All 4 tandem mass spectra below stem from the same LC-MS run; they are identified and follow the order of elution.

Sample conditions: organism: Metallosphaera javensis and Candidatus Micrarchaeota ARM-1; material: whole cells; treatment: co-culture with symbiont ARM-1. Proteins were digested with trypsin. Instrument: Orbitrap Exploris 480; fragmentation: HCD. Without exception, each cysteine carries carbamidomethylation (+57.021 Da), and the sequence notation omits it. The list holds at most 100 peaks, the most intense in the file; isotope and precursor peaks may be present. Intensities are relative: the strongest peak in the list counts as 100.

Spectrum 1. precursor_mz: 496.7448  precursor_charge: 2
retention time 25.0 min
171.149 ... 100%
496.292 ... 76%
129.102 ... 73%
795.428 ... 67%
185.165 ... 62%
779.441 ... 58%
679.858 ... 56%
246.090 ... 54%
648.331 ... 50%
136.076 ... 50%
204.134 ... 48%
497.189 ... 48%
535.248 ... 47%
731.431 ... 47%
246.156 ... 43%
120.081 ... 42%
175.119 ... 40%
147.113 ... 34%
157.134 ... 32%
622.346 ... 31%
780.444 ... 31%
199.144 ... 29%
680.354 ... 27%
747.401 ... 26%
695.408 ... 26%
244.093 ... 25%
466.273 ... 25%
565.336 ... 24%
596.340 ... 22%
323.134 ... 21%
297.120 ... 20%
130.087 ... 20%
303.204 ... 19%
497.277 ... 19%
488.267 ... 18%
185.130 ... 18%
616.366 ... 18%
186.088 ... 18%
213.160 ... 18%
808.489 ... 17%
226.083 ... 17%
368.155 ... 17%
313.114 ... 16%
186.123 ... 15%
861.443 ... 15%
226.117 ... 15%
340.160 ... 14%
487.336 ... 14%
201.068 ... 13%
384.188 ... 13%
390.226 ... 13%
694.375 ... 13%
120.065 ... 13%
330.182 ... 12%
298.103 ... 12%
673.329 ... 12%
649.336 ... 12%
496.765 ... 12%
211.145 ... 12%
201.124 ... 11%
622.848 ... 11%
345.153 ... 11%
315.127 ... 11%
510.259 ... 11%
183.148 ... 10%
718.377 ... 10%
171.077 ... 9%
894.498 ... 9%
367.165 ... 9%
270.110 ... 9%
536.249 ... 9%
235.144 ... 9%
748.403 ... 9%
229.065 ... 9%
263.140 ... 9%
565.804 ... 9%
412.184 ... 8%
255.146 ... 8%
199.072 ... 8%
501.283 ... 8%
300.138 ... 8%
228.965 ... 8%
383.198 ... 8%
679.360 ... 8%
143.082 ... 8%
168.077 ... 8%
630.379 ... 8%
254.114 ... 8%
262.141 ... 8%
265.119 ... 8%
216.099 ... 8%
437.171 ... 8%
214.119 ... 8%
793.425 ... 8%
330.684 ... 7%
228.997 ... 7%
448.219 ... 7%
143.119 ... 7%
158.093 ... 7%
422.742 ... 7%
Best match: MNVISSDAR
Reliability: 99%
Elemental formula: C39H69N13O15S; Measured neutral mass: 991.475 Da
Fragment matches:
y1-NH3+: 158.093
y1+: 175.119
y4-NH3++: 216.099
b2-NH3+: 229.065
b2+: 246.090
y2+: 246.156
y4+: 448.219
y5+: 535.248
y5+ M+1: 536.249
y6+: 648.331
y6+ M+1: 649.336
y7+: 747.401
y7+ M+1: 748.403
y8+: 861.443

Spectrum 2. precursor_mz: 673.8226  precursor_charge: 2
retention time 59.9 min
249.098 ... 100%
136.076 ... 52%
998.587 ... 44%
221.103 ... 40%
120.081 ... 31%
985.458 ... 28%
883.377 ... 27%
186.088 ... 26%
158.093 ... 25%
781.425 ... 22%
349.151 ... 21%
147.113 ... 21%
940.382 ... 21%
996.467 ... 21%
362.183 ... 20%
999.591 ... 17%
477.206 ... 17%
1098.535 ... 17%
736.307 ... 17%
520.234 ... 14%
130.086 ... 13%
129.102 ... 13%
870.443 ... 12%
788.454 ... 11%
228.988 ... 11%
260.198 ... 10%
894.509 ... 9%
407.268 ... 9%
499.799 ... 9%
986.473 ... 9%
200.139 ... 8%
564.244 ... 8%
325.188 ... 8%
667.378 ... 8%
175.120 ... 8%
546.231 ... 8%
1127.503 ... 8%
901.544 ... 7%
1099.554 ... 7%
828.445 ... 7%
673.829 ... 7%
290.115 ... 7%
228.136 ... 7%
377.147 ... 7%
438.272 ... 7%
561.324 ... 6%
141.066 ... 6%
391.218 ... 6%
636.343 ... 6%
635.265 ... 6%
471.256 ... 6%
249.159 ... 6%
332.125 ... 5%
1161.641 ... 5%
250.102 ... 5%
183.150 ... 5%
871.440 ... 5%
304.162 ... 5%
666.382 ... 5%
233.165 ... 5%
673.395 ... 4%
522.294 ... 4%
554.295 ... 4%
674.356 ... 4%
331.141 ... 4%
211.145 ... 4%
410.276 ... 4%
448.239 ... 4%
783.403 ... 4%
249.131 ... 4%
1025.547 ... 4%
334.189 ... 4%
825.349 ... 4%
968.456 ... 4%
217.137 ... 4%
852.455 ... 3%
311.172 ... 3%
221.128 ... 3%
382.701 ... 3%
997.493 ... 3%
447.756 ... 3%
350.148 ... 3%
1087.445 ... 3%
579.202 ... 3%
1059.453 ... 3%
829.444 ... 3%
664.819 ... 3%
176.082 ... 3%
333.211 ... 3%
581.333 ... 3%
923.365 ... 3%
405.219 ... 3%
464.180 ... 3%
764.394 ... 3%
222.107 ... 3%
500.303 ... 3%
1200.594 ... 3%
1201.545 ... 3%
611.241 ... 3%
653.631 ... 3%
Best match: [-17.0265]-QHLDSFNDFIK
Reliability: 99%
Elemental formula: C62H87N15O19; Measured neutral mass: 1345.631 Da
Fragment matches:
imm F: 120.081
y1-H2O+: 129.102
y1-NH3+: 130.086
y1+: 147.113
a2+: 221.103
a2+ M+1: 222.107
b2+: 249.098
b2+ M+1: 250.102
y2+: 260.198
internal SFN-H2O: 331.141
a3+: 334.189
internal SFN: 349.151
b3+: 362.183
internal FND: 377.147
y3+: 407.268
internal DSFN: 464.180
b4+: 477.206
y4+: 522.294
b5-H2O+: 546.231
b5+: 564.244
y5+: 636.343
p-H2O++: 664.819
y6+: 783.403
b7+: 825.349
y7+: 870.443
y7+ M+1: 871.440
b8-NH3+: 923.365
b8+: 940.382
y8-NH3+: 968.456
y8+: 985.458
a9+: 1059.453
b9+: 1087.445
y9+: 1098.535

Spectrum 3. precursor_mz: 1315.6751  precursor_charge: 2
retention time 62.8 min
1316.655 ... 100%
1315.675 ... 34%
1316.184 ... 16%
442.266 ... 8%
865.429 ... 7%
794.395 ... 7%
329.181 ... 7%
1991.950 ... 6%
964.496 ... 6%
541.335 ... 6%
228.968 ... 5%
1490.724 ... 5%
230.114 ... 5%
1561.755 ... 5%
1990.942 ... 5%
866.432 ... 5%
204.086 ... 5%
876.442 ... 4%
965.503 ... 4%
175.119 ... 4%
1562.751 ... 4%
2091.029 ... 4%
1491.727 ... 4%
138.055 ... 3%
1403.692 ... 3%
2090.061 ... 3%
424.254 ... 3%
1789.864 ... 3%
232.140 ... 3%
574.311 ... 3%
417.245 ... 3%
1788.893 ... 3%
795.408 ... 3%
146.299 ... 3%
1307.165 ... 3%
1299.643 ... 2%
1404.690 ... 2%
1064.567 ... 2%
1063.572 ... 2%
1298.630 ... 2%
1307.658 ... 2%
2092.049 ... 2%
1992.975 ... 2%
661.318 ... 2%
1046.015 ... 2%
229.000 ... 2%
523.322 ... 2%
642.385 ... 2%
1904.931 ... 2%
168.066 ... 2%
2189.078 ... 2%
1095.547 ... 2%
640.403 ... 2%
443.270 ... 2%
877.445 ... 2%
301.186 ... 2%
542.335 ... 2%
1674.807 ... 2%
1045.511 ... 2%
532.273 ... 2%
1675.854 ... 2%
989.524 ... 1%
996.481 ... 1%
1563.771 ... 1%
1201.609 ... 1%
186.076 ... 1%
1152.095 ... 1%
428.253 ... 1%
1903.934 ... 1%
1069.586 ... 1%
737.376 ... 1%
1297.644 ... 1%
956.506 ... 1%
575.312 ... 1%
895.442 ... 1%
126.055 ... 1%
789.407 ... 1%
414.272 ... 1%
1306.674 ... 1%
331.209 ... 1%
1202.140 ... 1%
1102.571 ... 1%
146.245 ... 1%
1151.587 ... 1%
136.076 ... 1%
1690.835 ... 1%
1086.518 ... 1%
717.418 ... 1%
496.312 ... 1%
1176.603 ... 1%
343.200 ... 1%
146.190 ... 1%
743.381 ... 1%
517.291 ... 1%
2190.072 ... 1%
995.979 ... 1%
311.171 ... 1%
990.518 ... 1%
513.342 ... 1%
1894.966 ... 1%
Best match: SAAVVVVSDNLATGGNWISKEDLER
Reliability: 99%
Elemental formula: C113H184N32O40; Measured neutral mass: 2629.336 Da
Fragment matches:
y1+: 175.119
b3+: 230.114
a4+: 301.186
b4-H2O+: 311.171
b4+: 329.181
internal LATG: 343.200
y3+: 417.245
b5+: 428.253
y4+: 532.273
y5+: 661.318
y6+: 789.407
y7+: 876.442
y7+ M+1: 877.445
y8+: 989.524
y21++: 1151.587
y21++ M+1: 1152.095
p-H2O++: 1306.674
p-NH3++: 1307.165
p-NH3++ M+1: 1307.658
p++: 1315.675
p++ M+1: 1316.184
y12+: 1403.692
y12+ M+1: 1404.690

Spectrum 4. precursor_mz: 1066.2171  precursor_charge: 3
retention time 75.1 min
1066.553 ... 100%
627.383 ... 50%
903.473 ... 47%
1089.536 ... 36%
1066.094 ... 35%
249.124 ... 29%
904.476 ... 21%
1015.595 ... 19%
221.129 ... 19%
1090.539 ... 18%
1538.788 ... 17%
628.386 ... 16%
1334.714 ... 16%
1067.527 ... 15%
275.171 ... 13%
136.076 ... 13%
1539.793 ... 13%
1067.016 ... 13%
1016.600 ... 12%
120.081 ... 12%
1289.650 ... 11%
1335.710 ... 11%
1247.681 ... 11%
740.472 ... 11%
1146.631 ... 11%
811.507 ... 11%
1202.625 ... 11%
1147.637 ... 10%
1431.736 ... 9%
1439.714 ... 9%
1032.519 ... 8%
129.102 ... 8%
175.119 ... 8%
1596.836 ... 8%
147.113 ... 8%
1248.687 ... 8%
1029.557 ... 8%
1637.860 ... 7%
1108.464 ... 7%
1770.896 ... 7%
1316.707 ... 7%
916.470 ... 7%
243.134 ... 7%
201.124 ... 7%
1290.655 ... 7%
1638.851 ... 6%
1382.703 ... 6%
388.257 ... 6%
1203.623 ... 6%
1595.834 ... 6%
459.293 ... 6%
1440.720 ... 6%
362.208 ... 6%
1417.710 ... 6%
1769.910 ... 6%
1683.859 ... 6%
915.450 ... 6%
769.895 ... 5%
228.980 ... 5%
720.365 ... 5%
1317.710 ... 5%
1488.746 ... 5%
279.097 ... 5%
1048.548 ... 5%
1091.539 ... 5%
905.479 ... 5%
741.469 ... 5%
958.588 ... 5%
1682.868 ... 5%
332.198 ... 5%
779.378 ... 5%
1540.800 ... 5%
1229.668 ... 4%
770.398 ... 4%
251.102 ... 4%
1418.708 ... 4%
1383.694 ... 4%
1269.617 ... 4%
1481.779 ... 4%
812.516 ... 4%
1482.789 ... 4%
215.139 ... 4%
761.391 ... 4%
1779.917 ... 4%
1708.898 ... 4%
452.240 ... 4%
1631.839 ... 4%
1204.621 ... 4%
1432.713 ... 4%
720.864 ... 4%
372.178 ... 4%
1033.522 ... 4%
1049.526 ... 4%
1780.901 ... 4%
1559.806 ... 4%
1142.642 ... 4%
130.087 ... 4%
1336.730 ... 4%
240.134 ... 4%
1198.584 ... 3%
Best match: DYLSSLVHPGEAIGVVAAQSIGEPGTQMTLR
Reliability: 99%
Elemental formula: C139H226N38O46S; Measured neutral mass: 3195.629 Da
Fragment matches:
imm Y: 136.076
y1+: 175.119
a2+: 251.102
b2+: 279.097
y8++: 452.240
b14++: 720.365
b14++ M+1: 720.864
b15++: 769.895
b15++ M+1: 770.398
y8+: 903.473
y8+ M+1: 904.476
y8+ M+2: 905.479
b8+: 915.450
y9+: 1032.519
y9+ M+1: 1033.522
y10+: 1089.536
y10+ M+1: 1090.539
y10+ M+2: 1091.539
b11+: 1198.584
y11+: 1202.625
y11+ M+1: 1203.623
y11+ M+2: 1204.621
b12+: 1269.617
y12+: 1289.650
y12+ M+1: 1290.655
b13+: 1382.703
y13+: 1417.710
y13+ M+1: 1418.708
b14+: 1439.714
b14+ M+1: 1440.720
y14+: 1488.746
b15+: 1538.788
b15+ M+1: 1539.793
b15+ M+2: 1540.800
y15+: 1559.806
b16+: 1637.860
b16+ M+1: 1638.851
b17+: 1708.898
b18+: 1779.917